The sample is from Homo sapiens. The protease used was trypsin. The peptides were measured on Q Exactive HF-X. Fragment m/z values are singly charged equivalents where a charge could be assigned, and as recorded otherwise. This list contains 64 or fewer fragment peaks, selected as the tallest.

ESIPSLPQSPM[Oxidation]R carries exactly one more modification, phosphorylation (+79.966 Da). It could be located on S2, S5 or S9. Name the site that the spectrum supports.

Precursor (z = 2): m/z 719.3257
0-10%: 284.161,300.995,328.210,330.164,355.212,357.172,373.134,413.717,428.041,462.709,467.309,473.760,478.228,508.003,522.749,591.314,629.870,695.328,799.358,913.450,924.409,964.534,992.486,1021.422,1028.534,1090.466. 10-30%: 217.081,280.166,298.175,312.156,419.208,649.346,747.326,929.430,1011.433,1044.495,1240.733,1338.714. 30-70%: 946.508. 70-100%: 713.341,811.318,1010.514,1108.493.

The site is S9, and the peptide is written ESIPSLPQS[Phospho]PM[Oxidation]R. Putting the modification on S9 matches y7(2+) at 462.709, y6 at 811.318 and y7 at 924.409; putting it on S5 does not. y6 at 811.318, y8 at 1011.433 and y9 at 1108.493: consistent with S9, not with S2.

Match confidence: almost certain
Identified fragments:
y3 419.208
y6 811.318
y7 924.409
y7(2+) 462.709
y8 1011.433
y9 1108.493
b2 217.081
b3 330.164
y3-CH4SO 355.212
y6-H3PO4 713.341
y6-H3PO4(2+) 357.172
y7-H3PO4(2+) 413.717
y8-H3PO4 913.450
y9-H3PO4 1010.514
y9-CH4SO 1044.495
y9-H2O 1090.466
b3-H2O 312.156
internal SIP-H2O 280.166
internal SIP 298.175